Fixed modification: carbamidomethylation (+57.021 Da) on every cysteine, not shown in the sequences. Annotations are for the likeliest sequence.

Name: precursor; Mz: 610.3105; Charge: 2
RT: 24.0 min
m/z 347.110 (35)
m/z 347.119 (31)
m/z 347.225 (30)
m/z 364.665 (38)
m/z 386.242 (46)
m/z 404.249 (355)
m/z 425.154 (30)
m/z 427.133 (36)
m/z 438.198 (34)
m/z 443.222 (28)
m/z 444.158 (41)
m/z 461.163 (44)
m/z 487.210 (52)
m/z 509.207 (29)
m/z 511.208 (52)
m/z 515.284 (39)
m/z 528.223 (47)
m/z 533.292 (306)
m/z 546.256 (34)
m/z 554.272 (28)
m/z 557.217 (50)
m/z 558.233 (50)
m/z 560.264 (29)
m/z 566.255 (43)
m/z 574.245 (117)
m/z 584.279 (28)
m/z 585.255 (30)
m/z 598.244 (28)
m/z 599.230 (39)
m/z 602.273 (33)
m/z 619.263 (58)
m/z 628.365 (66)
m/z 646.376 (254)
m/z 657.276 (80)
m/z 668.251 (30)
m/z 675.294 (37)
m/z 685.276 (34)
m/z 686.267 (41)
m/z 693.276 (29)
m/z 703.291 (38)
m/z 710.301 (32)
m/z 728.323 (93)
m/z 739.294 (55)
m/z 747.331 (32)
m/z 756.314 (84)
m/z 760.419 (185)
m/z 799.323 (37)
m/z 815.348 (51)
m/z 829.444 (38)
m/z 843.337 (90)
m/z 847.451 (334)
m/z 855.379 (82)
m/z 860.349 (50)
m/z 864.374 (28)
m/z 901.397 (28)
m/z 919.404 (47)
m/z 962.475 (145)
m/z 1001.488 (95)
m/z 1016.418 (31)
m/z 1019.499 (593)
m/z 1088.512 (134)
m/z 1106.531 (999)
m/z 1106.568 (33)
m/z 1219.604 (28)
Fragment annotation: {"y3 +TVK": 347.23, "y4 +G": 404.25, "y5 +E": 533.29, "y6 +L": 646.38, "y7 +N": 760.42, "y8 +S": 847.45, "y9 +D": 962.48, "y10 +G": 1019.50, "y11 +S": 1106.53, "b6": 574.25, "y4-H2O": 386.24, "y5-H2O": 515.28, "y6-H2O": 628.37, "y8-H2O": 829.44, "y10-H2O": 1001.49, "y11-H2O": 1088.51, "b6-NH3": 557.22, "b9-H2O": 855.38, "SGDS internal": 347.12}
Sequence: ISGDSNLEGTVK (prob. 99%)
Modified residues: none | Elemental formula: C50H86N14O21 | Precursor mass error: -2.3 ppm | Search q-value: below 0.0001 | Order taken from the database: T10-K12

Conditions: Digestion: trypsin. The peptides were measured on timsTOF Pro.